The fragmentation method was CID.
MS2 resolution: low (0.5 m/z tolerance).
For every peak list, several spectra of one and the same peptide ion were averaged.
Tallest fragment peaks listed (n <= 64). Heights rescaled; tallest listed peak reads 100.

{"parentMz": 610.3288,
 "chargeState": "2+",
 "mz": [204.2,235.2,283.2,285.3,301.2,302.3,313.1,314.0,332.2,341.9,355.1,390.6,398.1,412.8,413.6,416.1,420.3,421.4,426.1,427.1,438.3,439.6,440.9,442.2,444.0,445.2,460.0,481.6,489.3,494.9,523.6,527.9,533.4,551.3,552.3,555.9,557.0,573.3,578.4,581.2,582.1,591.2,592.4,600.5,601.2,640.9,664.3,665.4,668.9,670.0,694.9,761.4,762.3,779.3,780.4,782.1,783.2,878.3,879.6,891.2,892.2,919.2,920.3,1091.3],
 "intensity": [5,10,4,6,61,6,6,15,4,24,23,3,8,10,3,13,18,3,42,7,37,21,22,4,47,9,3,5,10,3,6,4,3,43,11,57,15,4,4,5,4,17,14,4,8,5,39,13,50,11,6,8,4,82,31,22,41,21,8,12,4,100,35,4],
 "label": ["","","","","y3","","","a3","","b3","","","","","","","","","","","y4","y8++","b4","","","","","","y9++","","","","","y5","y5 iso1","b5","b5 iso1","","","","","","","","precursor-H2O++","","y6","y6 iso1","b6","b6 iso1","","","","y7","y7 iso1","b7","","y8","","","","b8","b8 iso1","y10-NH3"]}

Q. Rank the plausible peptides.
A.
  Q(pyro)MVVDILHPGK (0.99)